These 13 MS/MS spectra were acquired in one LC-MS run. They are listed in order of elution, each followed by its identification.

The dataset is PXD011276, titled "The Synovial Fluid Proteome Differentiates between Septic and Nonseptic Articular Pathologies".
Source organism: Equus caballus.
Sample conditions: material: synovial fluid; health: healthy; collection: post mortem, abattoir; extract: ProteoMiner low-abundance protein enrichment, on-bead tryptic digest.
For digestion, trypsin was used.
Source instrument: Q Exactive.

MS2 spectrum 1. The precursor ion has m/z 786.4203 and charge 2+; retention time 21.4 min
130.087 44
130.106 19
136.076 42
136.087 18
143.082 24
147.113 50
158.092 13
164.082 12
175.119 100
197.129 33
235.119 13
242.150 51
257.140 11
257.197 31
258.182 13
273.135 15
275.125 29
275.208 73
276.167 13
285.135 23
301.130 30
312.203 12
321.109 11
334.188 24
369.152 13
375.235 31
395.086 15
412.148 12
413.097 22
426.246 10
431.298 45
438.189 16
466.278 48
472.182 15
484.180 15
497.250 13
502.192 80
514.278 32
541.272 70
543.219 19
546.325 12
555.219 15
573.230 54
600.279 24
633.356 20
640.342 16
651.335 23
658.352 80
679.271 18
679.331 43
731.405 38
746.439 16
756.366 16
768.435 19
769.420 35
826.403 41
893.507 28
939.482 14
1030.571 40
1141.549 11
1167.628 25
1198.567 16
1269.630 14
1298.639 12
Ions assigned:
- 147.113: y1
- 275.208: y2
- 431.298: y4
- 546.325: y5
- 633.356: y6
- 746.439: y7
- 893.507: y8
- 1030.571: y9
- 1167.628: y10
- 143.082: b2
- 242.150: b3
- 679.331: b6
- 826.403: b7
- 939.482: b8
- 1141.549: b10
- 1198.567: b11
- 130.087: y1-17
- 257.197: y2-18
- 258.182: y2-17
- 651.335: a6
- 438.189: internal YHH
- 136.076: imm(Y)
Best hit: AAVYHHFISDGVKK
ID confidence: 99%
Next best: n/a
Modifications: none; Cleavages seen: 12 of 13; Species: Equus caballus

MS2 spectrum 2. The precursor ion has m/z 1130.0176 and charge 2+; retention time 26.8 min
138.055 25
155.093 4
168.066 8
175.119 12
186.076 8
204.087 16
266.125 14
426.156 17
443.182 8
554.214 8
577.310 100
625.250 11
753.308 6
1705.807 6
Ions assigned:
- 175.119: y1
- 577.310: y5
- 1705.807: y18
- 426.156: b3
- 554.214: b4
- 625.250: b5
- 753.308: b6
- 266.125: internal QH
Best hit: C[Carbamidomethyl]QHQAQTAAAEGSVAGDPAFSR
ID confidence: 90%
Next best: n/a
Modifications: carbamidomethylation on C1; Cleavages seen: 6 of 21; Species: Equus caballus

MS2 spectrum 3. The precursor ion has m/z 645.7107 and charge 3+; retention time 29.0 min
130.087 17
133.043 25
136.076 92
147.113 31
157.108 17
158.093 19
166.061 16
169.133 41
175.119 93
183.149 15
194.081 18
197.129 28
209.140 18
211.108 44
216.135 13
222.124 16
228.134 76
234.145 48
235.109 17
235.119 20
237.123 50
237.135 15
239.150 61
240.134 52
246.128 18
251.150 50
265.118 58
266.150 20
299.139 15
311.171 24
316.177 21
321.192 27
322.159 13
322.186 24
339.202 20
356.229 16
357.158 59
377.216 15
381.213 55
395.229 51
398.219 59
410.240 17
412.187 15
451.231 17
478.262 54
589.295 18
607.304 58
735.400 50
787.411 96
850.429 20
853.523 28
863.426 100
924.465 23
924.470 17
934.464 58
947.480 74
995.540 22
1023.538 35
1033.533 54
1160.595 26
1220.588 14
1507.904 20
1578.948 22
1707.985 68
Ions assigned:
- 147.113: y1
- 853.523: y8
- 1507.904: y14
- 1578.948: y15
- 1707.985: y16
- 228.134: b2
- 130.087: y1-17
- 211.108: b2-17
Best hit: VQEASAQVLRPGVSLRPK
ID confidence: 90%
Next best: n/a
Modifications: none; Cleavages seen: 5 of 17; Species: Equus caballus
Another precursor seems to contribute: RPIAFSDHVHPVC[Carbamidomethyl]LPDKETTTR (4+, m/z 644.83): y1 175.119, y3 377.216, y4 478.262, y5 607.304, y6 735.400, b7 787.411, y7 850.429, b8 924.470, y8 947.480, b9 1023.538, b10 1160.595, y10 1220.588

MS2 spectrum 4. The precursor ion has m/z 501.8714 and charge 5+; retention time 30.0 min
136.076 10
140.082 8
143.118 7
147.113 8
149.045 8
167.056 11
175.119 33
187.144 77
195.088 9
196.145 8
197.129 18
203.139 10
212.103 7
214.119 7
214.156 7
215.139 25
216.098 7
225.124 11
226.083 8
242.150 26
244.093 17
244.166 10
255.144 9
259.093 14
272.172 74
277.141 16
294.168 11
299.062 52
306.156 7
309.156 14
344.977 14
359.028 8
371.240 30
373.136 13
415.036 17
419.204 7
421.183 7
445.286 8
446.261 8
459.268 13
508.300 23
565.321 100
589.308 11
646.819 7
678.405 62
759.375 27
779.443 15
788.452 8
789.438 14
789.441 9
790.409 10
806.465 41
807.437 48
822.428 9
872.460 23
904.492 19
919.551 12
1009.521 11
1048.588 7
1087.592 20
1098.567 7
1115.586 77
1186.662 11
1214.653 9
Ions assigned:
- 175.119: y1
- 272.172: y2
- 371.240: y3
- 508.300: y4
- 565.321: y5
- 678.405: y6
- 806.465: y7
- 919.551: y8
- 1048.588: y9
- 294.168: b2
- 807.437: b6
- 904.492: b7
- 1115.586: b9
- 1214.653: b10
- 255.144: y2-17
- 277.141: b2-17
- 790.409: b6-17
- 1098.567: b9-17
- 779.443: a6
- 1087.592: a9
- 1186.662: a10
- 195.088: internal GH
- 197.129: internal VP
- 212.103: internal PN
- 214.119: internal NV
- 214.156: internal IQ-28
- 216.098: internal NE-28
- 226.083: internal NE-18
- 242.150: internal IQ
- 244.093: internal NE
- 259.093: internal EE
- 309.156: internal PPN
- 373.136: internal NEE
- 136.076: imm(Y)
Best hit: HRPRPYPPNVNEEIQIGHVPR
ID confidence: 99%
Next best: n/a
Modifications: none; Cleavages seen: 14 of 20; Species: Equus caballus

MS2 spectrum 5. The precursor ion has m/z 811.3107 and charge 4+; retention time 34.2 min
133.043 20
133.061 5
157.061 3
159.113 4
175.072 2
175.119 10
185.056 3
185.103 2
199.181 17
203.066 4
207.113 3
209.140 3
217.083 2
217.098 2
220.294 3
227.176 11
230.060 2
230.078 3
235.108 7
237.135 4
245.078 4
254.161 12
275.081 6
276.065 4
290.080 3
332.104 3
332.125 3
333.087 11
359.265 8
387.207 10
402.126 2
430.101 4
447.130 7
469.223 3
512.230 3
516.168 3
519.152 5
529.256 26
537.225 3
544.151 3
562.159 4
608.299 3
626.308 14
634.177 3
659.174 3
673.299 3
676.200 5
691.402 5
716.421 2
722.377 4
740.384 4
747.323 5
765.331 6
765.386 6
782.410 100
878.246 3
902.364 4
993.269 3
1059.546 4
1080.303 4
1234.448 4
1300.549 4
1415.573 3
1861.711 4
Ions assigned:
- 175.119: y1
- 529.256: y4
- 782.410: y6
- 1300.549: y10
- 1415.573: y11
- 1861.711: y15
- 227.176: b2
- 387.207: b3
- 673.299: b6
- 902.364: b8
- 1234.448: b11
- 512.230: y4-17
- 765.386: y6-17
- 199.181: a2
- 175.072: internal SD-28
- 185.056: internal SD-18
- 203.066: internal SD
- 207.113: internal FS-28
- 217.083: internal DE-28
- 217.098: internal FS-18
- 230.078: internal DN
- 235.108: internal FS
- 245.078: internal DE
- 254.161: internal PR
- 275.081: internal C[Carbamidomethyl]N
- 276.065: internal DC[Carbamidomethyl]
- 290.080: internal C[Carbamidomethyl]E
- 332.104: internal C[Carbamidomethyl]NG
- 333.087: internal DC[Carbamidomethyl]G
- 402.126: internal GDND
- 447.130: internal C[Carbamidomethyl]NGD
- 519.152: internal DC[Carbamidomethyl]EN
- 608.299: internal PRPPC[Carbamidomethyl]
- 133.043: imm(C(cam))
Best hit: LLC[Carbamidomethyl]NGDNDC[Carbamidomethyl]GDFSDEDDC[Carbamidomethyl]ENDPRPPC[Carbamidomethyl]R
ID confidence: 90%
Next best: n/a
Modifications: carbamidomethylation on C3, carbamidomethylation on C9, carbamidomethylation on C18 and carbamidomethylation on C26; Cleavages seen: 11 of 26; Species: Equus caballus

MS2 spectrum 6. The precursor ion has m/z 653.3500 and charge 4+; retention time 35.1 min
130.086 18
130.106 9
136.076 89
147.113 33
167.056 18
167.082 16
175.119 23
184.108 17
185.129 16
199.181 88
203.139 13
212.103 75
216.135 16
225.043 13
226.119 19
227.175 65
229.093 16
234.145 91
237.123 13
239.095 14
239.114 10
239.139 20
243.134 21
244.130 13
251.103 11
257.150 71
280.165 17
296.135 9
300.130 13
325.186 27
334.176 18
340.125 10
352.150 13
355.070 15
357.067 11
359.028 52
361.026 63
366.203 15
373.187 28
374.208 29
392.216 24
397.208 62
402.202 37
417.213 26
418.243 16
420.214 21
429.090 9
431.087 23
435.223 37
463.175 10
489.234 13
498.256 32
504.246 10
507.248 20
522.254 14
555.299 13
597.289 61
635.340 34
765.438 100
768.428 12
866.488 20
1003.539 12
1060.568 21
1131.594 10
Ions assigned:
- 175.119: y1
- 418.243: y4
- 555.299: y5
- 765.438: y7
- 866.488: y8
- 1003.539: y9
- 1060.568: y10
- 1131.594: y11
- 227.175: b2
- 768.428: b7
- 199.181: a2
- 226.119: internal TAA-18
- 244.130: internal TAA
- 296.135: internal GHT
- 300.130: internal NNA
- 325.186: internal PNL
Best hit: LLLENNANPNLATTAGHTPLHTAAR
ID confidence: 90%
Next best: n/a
Modifications: none; Cleavages seen: 10 of 24; Species: Equus caballus

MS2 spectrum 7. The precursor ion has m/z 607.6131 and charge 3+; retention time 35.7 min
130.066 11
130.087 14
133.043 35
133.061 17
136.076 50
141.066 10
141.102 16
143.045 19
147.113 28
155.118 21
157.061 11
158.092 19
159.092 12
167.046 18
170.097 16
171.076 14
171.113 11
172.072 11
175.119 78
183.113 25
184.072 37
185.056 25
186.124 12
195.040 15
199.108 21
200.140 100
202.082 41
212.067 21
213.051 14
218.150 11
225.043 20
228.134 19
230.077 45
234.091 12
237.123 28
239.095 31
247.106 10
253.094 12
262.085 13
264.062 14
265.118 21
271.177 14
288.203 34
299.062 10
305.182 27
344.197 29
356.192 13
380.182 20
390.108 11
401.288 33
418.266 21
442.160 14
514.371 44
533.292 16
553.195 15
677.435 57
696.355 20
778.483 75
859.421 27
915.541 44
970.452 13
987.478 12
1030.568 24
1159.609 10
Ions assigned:
- 175.119: y1
- 288.203: y2
- 401.288: y3
- 514.371: y4
- 677.435: y5
- 778.483: y6
- 915.541: y7
- 1030.568: y8
- 1159.609: y9
- 230.077: b2
- 390.108: b3
- 158.092: y1-17
- 271.177: y2-17
- 212.067: b2-18
- 213.051: b2-17
- 202.082: a2
- 133.043: imm(C(cam))
- 136.076: imm(Y)
Best hit: NDC[Carbamidomethyl]TGNEDHTYLILR
ID confidence: 99%
Next best: n/a
Modifications: carbamidomethylation on C3; Cleavages seen: 11 of 14; Species: Equus caballus

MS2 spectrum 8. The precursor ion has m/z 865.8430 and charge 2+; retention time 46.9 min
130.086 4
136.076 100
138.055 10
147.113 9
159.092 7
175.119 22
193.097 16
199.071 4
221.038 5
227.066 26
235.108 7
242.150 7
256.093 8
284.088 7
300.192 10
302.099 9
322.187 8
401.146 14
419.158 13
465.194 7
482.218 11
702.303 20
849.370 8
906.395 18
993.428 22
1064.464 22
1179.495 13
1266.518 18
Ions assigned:
- 175.119: y1
- 322.187: y2
- 482.218: y3
- 702.303: y5
- 849.370: y6
- 906.395: y7
- 993.428: y8
- 1064.464: y9
- 1179.495: y10
- 1266.518: y11
- 302.099: b3
- 465.194: y3-17
- 227.066: b2-18
- 284.088: b3-18
- 136.076: imm(Y)
Best hit: EDGYSDASGFGYC[Carbamidomethyl]FR
ID confidence: 99%
Next best: n/a
Modifications: carbamidomethylation on C13; Cleavages seen: 11 of 14; Species: Equus caballus

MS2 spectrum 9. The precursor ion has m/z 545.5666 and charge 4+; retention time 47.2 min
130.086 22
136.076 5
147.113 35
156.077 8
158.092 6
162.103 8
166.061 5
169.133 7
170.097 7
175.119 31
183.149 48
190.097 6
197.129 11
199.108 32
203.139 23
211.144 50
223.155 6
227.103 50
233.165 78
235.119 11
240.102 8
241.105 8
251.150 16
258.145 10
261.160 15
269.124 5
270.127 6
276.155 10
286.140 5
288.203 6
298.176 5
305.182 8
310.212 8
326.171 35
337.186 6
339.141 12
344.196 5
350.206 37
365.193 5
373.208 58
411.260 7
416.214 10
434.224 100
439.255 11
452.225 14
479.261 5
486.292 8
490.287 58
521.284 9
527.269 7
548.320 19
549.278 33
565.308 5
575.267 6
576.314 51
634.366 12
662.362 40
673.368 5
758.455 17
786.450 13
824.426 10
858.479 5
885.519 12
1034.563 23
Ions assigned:
- 147.113: y1
- 276.155: y2
- 373.208: y3
- 486.292: y4
- 824.426: y7
- 1034.563: y9
- 261.160: b2
- 130.086: y1-17
- 258.145: y2-18
- 233.165: a2
- 298.176: internal PLS
- 310.212: internal PLV
- 326.171: internal PEV
- 339.141: internal SNH
- 365.193: internal NHI
- 439.255: internal PEVI
- 452.225: internal LSNH
- 479.261: internal EVIH
- 549.278: internal PLSNH
- 576.314: internal PEVIH
- 662.362: internal PLSNHI
- 673.368: internal PEVIHP
Best hit: IFPEVIHPLVPLSNHIPEK
ID confidence: 90%
Next best: n/a
Modifications: none; Cleavages seen: 7 of 18; Species: Equus caballus

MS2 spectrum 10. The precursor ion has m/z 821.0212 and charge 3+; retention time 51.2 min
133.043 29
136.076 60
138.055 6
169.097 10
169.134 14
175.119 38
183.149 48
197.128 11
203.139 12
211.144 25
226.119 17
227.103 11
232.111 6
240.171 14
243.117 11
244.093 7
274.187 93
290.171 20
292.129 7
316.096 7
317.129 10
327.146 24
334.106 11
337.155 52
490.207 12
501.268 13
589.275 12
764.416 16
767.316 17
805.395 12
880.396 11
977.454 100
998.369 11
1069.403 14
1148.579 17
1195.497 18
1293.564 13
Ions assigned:
- 175.119: y1
- 274.187: y2
- 767.316: y6
- 880.396: y7
- 977.454: y8
- 1293.564: y11
- 292.129: b2
- 998.369: b8
- 1069.403: b9
- 589.275: y5-18
- 169.134: internal VP-28
- 183.149: internal PL-28
- 197.128: internal VP
- 211.144: internal PL
- 244.093: internal DGA
- 316.096: internal SMD-18
- 317.129: internal VGC[Carbamidomethyl]
- 334.106: internal SMD
- 133.043: imm(C(cam))
- 136.076: imm(Y)
Best hit: YQC[Carbamidomethyl]TC[Carbamidomethyl]LDGAVGC[Carbamidomethyl]VPLC[Carbamidomethyl]SMDVR
ID confidence: 90%
Next best: n/a
Modifications: carbamidomethylation on C3, carbamidomethylation on C5, carbamidomethylation on C12 and carbamidomethylation on C16; Cleavages seen: 9 of 20; Species: Equus caballus

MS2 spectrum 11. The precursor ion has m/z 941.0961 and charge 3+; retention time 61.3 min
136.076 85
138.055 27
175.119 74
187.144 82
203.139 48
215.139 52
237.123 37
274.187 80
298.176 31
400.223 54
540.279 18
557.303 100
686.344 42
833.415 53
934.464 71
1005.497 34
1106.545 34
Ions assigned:
- 175.119: y1
- 274.187: y2
- 557.303: y5
- 686.344: y6
- 833.415: y7
- 934.464: y8
- 1005.497: y9
- 1106.545: y10
- 215.139: b2
- 540.279: y5-17
- 298.176: b3-18
- 187.144: a2
- 136.076: imm(Y)
Best hit: TLTYFNYDYSGDFQTATFEGPEVR
ID confidence: 90%
Next best: n/a
Modifications: none; Cleavages seen: 9 of 23; Species: Equus caballus

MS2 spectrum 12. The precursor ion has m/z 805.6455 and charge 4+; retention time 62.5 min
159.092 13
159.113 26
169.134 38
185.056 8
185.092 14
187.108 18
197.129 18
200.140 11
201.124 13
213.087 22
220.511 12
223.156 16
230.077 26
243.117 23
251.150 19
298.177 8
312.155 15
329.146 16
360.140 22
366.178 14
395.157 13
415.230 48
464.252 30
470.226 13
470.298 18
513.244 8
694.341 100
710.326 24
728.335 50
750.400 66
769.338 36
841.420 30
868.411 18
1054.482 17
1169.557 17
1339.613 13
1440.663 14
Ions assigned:
- 415.230: y4
- 769.338: y7
- 868.411: y8
- 1054.482: y9
- 1339.613: y12
- 1440.663: y13
- 251.150: b2
- 366.178: b3
- 513.244: b4
- 728.335: b6
- 841.420: b7
- 1169.557: b10
- 187.108: y2-17
- 710.326: b6-18
- 223.156: a2
- 169.134: internal PV-28
- 185.092: internal DP-28
- 197.129: internal PV
- 201.124: internal IS
- 213.087: internal DP
- 230.077: internal DN
- 298.177: internal PVT
- 312.155: internal VDP
- 329.146: internal VDN
- 470.226: internal PVTGD
- 159.092: imm(W)
Best hit: HLDFNTLVDNISVDPVTGDLWVGC[Carbamidomethyl]HPNGK
ID confidence: 90%
Next best: n/a
Modifications: carbamidomethylation on C24; Cleavages seen: 12 of 28; Species: Equus caballus

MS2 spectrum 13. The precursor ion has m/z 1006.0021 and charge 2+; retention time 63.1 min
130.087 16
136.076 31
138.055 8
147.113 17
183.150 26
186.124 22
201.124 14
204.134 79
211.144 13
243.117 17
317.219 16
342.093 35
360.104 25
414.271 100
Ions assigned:
- 147.113: y1
- 204.134: y2
- 317.219: y3
- 414.271: y4
- 360.104: b3
- 130.087: y1-17
- 186.124: y2-18
- 342.093: b3-18
- 183.150: internal IP-28
- 211.144: internal IP
- 136.076: imm(Y)
Best hit: EDDLETDFYKDLIPLGK
ID confidence: 90%
Next best: n/a
Modifications: none; Cleavages seen: 5 of 16; Species: Equus caballus